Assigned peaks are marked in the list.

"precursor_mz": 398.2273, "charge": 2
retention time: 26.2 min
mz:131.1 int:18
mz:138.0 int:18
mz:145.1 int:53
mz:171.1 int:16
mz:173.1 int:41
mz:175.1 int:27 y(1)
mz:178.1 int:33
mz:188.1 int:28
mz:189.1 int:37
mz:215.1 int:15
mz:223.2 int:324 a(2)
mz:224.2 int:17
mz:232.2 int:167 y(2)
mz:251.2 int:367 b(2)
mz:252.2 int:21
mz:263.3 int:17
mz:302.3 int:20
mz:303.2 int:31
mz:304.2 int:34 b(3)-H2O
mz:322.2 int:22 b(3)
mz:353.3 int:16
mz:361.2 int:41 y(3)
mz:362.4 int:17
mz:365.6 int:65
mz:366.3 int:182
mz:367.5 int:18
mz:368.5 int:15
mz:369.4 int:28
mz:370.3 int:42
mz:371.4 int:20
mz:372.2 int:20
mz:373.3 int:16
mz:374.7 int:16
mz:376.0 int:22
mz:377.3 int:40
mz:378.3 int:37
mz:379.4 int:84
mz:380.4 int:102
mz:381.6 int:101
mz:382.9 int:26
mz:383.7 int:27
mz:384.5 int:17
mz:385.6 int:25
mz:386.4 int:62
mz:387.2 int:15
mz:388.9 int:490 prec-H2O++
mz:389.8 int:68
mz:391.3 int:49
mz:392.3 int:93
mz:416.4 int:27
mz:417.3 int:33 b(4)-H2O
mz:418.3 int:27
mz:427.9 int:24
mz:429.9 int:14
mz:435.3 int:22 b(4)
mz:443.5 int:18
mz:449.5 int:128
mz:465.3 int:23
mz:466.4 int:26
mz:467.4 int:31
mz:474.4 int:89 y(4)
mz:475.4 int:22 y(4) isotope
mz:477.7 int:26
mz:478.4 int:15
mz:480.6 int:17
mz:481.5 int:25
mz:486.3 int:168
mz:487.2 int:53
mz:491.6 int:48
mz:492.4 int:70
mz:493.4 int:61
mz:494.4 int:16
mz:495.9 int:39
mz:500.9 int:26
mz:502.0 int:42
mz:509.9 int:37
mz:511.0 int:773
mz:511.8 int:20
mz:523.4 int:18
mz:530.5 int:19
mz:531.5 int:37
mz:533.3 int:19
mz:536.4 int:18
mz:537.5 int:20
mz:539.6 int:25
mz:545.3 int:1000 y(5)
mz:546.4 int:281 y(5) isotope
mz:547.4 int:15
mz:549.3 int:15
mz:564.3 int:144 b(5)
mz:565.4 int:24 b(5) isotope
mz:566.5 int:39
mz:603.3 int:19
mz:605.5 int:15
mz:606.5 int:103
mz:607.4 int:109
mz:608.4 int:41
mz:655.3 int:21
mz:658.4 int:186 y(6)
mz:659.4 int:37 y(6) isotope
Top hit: HIALEGR
ID confidence: high
Modified residues: none
Molecular formula: C34H58N12O10
Calculated monoisotopic mass: 794.4399 Da
Share of listed intensity explained: 46%
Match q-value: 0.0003
Protein: Nitrilase (Carbon-nitrogen hydrolase) (CD630_28420, Q183S8)
Organism: Clostridioides difficile
Observed mass: 794.440 Da

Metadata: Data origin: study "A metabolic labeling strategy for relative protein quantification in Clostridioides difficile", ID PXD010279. Source organism: Clostridioides difficile 630. Proteolysis: trypsin. Data were collected with CID fragmentation on LTQ Orbitrap Velos. Fragment m/z values are accurate only to about 0.5.